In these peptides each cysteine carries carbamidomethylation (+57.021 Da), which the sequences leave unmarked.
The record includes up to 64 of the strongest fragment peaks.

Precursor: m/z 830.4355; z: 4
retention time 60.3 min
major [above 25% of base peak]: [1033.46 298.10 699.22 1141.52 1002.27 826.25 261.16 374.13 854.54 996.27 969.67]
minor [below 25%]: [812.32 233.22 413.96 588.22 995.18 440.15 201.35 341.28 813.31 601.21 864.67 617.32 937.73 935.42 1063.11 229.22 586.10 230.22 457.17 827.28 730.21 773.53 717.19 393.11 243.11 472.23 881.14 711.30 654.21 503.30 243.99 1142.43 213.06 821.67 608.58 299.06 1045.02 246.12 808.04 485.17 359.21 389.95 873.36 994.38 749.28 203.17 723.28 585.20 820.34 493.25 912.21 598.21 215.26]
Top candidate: DSIPDKVTGLDIGANDYVTKPFEIEELLAR (99%)
PTMs: none
Molecular formula: C148H236N36O50
Precursor mass error: +2.9 ppm
Share of listed intensity explained: 32%
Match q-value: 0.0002
Protein match: Uncharacterized transcriptional regulatory protein YkoG (ykoG, O34903)
Location: 85-114
Residues the ladder does not order: D1-S2, P4-D11, G13-N15, Y17-V18, T19-I24, A29-R30
Peaks accounted for: 203.17 [b2] | 246.12 [y2] | 298.10 [b3-H2O] | 341.28 [y3-H2O] | 359.21 [y3] | 472.23 [y4] | 601.21 [y5] | 730.21 [y6] | 749.28 [b15++] | 854.54 [y14++] | 912.21 [y15++] | 937.73 [b18++] | 1002.27 [y27+++] | 1033.46 [y18++] | 1141.52 [b11] | 1142.43 [b11 iso1]

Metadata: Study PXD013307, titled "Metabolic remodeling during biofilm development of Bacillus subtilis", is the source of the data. The sample analysed here came from Bacillus subtilis subsp. subtilis NCIB 3610 = ATCC 6051 = DSM 10. The proteins had been digested by trypsin. For these spectra the fragmentation method was HCD. Fragments were measured at unit resolution, so match them within 0.5 m/z.